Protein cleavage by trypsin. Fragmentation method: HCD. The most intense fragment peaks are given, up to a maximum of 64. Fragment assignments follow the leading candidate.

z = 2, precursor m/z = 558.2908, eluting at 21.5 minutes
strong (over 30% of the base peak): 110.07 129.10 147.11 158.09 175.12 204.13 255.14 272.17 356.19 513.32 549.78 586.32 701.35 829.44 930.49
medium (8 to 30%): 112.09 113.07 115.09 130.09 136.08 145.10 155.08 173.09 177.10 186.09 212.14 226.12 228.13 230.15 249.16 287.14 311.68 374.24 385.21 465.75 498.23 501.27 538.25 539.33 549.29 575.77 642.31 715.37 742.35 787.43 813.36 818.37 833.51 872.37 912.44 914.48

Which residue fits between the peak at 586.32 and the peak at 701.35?
A difference of 115.03 is observed; it matches aspartate (D), residue mass 115.03.

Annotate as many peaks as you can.
147.11 → y1
204.13 → y2
374.24 → y4
586.32 → y6
701.35 → y7
829.44 → y8
930.49 → y9
465.75 → y9++
501.27 → y10++
186.09 → b2
287.14 → b3
742.35 → b7
813.36 → b8
912.44 → b9
129.10 → y1-H2O
130.09 → y1-NH3
158.09 → a2
549.29 → parent-H2O++
549.78 → parent-NH3++
228.13 → internal AVG

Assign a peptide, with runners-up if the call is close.
NATKDPDAVGK
Estimated probability: 0.90

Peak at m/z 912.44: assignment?
The peak at m/z 912.44 comes from b9, that is, the first 9 residues (NATKDPDAV), charge 1+.

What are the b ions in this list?
b2, b3, b7, b8 and b9.

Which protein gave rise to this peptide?
NADH dehydrogenase [ubiquinone] 1 alpha subcomplex subunit 9, mitochondrial (Ndufa9, Q9DC69, Mus musculus), residues 251 to 261.